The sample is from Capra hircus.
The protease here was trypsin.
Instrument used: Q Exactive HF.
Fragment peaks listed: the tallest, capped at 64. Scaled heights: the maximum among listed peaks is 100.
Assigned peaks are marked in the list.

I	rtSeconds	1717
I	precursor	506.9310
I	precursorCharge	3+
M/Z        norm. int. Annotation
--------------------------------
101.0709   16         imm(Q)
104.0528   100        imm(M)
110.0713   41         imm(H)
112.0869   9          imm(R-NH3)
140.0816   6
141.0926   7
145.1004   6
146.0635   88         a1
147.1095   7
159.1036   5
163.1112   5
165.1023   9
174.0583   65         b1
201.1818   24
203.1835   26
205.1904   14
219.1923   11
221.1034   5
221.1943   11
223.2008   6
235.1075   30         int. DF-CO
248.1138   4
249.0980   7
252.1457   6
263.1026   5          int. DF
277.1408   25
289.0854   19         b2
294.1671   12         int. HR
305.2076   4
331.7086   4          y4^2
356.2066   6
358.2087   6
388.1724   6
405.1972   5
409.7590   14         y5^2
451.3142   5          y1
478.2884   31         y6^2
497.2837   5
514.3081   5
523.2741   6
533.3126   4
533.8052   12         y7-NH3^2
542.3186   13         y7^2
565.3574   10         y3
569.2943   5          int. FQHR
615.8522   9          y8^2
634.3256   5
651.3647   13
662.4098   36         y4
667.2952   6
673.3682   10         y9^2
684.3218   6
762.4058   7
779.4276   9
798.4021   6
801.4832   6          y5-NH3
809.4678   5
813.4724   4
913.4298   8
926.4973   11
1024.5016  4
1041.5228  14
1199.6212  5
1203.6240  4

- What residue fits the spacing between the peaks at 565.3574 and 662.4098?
  The gap amounts to 97.0524; the matching residue is proline (P) at residue mass 97.0528.

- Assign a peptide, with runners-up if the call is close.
  1. [+42.0106]-MDFQHRPGGK[+304.2054]: high

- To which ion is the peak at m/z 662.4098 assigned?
  m/z 662.4098 corresponds to y4, i.e. the last 4 residues (PGGK), charge 1+.

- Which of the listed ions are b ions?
  b1 and b2.

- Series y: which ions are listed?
  y1, y3, y4, y5, y6, y7, y8 and y9.

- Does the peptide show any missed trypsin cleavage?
  Missed cleavages: none.